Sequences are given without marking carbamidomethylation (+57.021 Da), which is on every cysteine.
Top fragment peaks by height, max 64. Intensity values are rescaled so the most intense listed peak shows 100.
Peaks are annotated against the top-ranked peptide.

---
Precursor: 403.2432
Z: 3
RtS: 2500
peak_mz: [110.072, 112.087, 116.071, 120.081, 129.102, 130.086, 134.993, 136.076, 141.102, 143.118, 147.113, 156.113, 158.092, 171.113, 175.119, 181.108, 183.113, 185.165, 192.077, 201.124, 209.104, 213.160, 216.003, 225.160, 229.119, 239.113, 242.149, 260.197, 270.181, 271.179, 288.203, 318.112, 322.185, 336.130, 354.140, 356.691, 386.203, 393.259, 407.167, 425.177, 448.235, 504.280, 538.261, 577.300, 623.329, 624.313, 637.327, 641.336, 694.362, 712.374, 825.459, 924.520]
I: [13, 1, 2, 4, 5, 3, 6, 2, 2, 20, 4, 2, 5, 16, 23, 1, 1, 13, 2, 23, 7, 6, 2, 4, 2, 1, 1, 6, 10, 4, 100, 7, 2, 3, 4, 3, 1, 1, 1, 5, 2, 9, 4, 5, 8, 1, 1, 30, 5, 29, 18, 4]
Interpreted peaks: 175.119 [y_1 +R], 288.203 [y_2 +L], 504.280 [y_4 +TD], 641.336 [y_5 +H], 712.374 [y_6 +A], 356.691 [y_6(2+)], 825.459 [y_7 +L], 924.520 [y_8 +V], 171.113 [b_2 +LG], 158.092 [y_1-17], 271.179 [y_2-17], 386.203 [y_3-17], 623.329 [y_5-18], 624.313 [y_5-17], 694.362 [y_6-18], 143.118 [a_2], 181.108 [int. AH-28], 185.165 [int. IV-28], 201.124 [int. DL-28], 209.104 [int. AH], 213.160 [int. IV], 229.119 [int. DL], 239.113 [int. HT], 270.181 [int. GIV], 322.185 [int. LAH], 336.130 [int. HTD-18], 354.140 [int. HTD], 425.177 [int. AHTD], 110.072 [immonium H], 112.087 [immonium R-17]
Potential peptides:
1) LGIVLAHTDLR [firm, 99%]
Modified residues: none
Elemental formula: C54H94N16O15
Monoisotopic mass: 1206.7085 Da
Explained intensity: 85%
Cleavages seen: 8 of 10
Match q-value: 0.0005
From protein: Bifunctional purine biosynthesis protein ATIC (Atic, Q9CWJ9)
Location: 578-588
Protein's organism: Mus musculus
Neutral mass: 1206.708 Da
Specificity: one end was not made by the enzyme
Order not shown by the fragments: L1-G2, T8-D9

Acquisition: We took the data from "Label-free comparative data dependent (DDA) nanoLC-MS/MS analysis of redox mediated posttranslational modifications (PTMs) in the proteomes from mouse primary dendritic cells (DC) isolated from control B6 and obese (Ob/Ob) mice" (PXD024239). Sample organism: Mus musculus. Proteolytic enzyme: trypsin. Which instrument? Q Exactive HF.